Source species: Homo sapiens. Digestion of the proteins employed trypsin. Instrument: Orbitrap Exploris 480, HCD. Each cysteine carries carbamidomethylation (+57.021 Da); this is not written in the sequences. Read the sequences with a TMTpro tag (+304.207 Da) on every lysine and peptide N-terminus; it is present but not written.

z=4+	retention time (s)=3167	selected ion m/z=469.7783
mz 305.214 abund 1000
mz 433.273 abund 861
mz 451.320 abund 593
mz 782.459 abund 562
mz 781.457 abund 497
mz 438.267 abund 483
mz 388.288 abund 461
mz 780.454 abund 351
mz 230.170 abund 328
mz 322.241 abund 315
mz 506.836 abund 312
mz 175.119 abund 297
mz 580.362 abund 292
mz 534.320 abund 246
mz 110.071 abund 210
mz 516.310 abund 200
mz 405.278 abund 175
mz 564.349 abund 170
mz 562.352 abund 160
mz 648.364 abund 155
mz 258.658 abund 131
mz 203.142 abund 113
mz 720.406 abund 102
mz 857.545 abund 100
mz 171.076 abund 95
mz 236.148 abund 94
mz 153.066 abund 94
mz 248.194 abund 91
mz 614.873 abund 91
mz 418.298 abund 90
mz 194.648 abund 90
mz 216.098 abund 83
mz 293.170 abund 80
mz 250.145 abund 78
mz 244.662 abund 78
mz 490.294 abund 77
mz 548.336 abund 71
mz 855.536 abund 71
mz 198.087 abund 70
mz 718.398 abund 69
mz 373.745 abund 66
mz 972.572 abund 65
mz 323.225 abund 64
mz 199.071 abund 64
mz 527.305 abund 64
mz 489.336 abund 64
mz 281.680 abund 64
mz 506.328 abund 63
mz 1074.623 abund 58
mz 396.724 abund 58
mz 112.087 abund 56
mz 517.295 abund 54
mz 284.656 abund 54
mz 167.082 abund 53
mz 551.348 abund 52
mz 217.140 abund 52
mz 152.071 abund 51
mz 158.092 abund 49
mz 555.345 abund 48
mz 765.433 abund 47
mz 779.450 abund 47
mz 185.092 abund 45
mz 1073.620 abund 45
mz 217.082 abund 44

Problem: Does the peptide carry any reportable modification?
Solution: No modifications to list.

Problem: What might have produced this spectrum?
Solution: QTNTDKEK
Match confidence: 0.99

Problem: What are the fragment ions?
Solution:
y2-H2O²⁺ 281.68
whole tag 305.21
a1 405.28
b1 433.27
y1 451.32
a2 506.33
y3²⁺ 506.84
b2-H2O 516.31
b2-NH3 517.30
b2 534.32
y4-H2O²⁺ 555.35
y2-H2O 562.35
y4²⁺ 564.35
y2 580.36
y5²⁺ 614.87
b3 648.36

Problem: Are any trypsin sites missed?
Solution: 1, after K6.

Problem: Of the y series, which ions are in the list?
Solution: y1, y2, y3, y4 and y5.

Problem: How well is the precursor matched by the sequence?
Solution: Taking 469.7794 as the calculated m/z, the error equals -2.3 ppm.